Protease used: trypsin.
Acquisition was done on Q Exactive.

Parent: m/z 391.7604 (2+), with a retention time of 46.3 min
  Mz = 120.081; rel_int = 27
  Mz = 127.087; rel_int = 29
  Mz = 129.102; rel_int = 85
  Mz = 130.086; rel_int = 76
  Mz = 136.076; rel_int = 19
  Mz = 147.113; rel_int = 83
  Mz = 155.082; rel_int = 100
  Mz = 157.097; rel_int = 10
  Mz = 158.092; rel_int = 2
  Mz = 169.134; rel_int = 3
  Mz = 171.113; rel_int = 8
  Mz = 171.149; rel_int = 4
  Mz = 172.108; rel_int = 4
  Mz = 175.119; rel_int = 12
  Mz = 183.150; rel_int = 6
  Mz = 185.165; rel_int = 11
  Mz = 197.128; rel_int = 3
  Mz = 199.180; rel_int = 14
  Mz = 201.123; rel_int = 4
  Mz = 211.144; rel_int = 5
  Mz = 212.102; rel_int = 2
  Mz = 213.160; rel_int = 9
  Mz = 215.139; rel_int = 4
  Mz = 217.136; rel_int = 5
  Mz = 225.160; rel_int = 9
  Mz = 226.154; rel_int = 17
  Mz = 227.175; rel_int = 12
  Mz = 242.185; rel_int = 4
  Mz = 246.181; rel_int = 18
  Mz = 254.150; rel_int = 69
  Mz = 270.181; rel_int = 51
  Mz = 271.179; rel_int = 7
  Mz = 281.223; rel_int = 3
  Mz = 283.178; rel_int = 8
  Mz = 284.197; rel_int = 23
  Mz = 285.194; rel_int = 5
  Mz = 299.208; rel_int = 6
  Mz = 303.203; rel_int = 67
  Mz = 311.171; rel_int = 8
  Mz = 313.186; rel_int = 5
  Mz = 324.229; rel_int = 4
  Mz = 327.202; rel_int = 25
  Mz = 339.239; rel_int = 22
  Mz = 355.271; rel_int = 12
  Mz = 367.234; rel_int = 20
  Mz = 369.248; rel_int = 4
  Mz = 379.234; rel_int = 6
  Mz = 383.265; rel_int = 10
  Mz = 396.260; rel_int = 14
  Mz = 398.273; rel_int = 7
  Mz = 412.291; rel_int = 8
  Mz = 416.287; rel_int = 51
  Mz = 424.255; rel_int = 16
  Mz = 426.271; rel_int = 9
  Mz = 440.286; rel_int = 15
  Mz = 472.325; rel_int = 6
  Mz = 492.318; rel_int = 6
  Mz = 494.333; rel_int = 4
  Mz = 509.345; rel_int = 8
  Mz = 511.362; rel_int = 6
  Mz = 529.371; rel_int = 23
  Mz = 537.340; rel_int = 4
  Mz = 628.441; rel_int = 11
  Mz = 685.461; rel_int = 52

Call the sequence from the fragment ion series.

A precursor at m/z 391.7604 with charge 2+ means a neutral mass of 781.506 Da.

y ladder, starting at 19.018 for water plus a proton, read from the C-terminus:
y1 147.113: +128.095 = K
y2 246.181: +99.068 = V
y3 303.203: +57.022 = G
y4 416.287: +113.084 = L/I
y5 529.371: +113.084 = L/I
y6 628.441: +99.070 = V
y7 685.461: +57.020 = G
Spacing between the final y ion and MH+: 97.05 = P

b-ion series, N-terminus onward, starting at 1.007 (a proton):
b2 155.082: +154.075 = a gap, perhaps G + P
b3 254.150: +99.068 = V
b4 367.234: +113.084 = L/I
b6 537.340: +170.106 = a gap, perhaps A + V, or G + L/I
MH+ less water exceeds the last b ion by 227.16, corresponding to a gap, perhaps K + V

This spectrum was matched to PGVIIGVK, which has a computed mass of 781.506 Da. Telling L from I takes more than these masses.

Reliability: near certain, 99%
Peak labels: 127.087 a2, 129.102 y1-H2O, 130.086 y1-NH3, 147.113 y1, 155.082 b2, 157.097 internal-GV, 171.113 internal-IG, 185.165 internal-VI-CO, 199.180 internal-II-CO, 213.160 internal-VI, 226.154 a3, 227.175 internal-II, 246.181 y2, 254.150 b3, 270.181 internal-GVI, 284.197 internal-IIG, 285.194 y3-H2O, 303.203 y3, 339.239 a4, 367.234 b4, 383.265 internal-GVII, 398.273 y4-H2O, 416.287 y4, 509.345 a6, 529.371 y5, 537.340 b6, 628.441 y6, 685.461 y7